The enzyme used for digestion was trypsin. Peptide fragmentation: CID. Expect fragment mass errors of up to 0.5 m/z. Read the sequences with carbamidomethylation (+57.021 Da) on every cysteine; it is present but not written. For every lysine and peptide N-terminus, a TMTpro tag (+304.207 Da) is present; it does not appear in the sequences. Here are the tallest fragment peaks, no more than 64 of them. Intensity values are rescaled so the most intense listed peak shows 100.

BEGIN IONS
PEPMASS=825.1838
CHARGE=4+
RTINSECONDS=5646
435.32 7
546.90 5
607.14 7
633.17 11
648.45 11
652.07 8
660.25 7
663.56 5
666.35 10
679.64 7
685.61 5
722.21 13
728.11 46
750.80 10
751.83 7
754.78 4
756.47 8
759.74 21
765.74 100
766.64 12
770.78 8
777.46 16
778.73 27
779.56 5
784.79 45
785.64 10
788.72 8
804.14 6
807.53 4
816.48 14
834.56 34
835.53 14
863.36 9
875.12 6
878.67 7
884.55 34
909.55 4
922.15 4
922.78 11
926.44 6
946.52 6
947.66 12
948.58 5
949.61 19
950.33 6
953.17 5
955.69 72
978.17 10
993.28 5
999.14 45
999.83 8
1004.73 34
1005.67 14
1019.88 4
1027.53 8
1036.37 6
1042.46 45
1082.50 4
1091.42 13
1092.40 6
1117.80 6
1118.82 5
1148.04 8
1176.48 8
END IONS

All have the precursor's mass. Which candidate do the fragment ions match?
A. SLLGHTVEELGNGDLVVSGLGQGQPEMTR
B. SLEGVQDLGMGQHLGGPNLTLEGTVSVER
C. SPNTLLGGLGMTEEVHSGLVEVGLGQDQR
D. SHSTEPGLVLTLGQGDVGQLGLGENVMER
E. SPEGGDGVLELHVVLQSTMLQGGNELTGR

The peptide is SHSTEPGLVLTLGQGDVGQLGLGENVMER (D).

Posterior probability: 0.99
Fragment assignments: 435.32 -> y3; 648.45 -> y5; 777.46 -> y6; 834.56 -> y7; 947.66 -> y8; 1004.73 -> y9; 1117.80 -> y10; 652.07 -> y12(2+); 663.56 -> b10(2+); 863.36 -> b14(2+); 1027.53 -> b18(2+); 1091.42 -> b19(2+); 1176.48 -> b21(2+); 816.48 -> y7-H2O; 778.73 -> y15-H2O(2+); 978.17 -> y19-H2O(2+); 835.53 -> y7 isotope; 948.58 -> y8 isotope; 1005.67 -> y9 isotope; 1118.82 -> y10 isotope